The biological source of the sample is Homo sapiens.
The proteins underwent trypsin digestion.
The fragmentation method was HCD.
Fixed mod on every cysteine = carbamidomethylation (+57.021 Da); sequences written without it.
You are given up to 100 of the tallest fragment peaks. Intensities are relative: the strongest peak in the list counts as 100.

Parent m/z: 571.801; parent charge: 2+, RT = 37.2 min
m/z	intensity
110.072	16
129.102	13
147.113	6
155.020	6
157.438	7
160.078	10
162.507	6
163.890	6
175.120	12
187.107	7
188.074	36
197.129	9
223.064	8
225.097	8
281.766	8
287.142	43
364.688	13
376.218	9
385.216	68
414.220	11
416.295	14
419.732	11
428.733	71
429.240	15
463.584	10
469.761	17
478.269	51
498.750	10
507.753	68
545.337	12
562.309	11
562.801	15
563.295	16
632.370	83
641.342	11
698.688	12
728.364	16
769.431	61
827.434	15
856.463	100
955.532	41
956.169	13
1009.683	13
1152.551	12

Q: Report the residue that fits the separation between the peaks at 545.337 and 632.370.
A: The gap amounts to 87.033; the matching residue is serine (S) at residue mass 87.032.

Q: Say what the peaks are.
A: y7 856.46, y5 632.37, y7++ 428.73, y6++ 385.22, y6 769.43, b2 287.14, p-NH3++ 563.30, imm(H) 110.07, p-H2O++ 562.80, y3 416.30, y1-H2O 129.10, y4 545.34, y7-H2O++ 419.73, b8++ 498.75, y6-H2O++ 376.22, int(SH) 225.10, y1 147.11

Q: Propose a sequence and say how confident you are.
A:
1. [Acetyl]-MISHSELRK: almost certain

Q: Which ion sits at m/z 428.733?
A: m/z 428.733, ion y7++, the last 7 residues (SHSELRK), charge 2+.

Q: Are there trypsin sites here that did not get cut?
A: 1, C-terminal to R8.

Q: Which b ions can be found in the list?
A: b2 and b8.

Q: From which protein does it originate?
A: Putative phosphoserine phosphatase-like protein (PSPHP1, O15172), residues 25 to 33.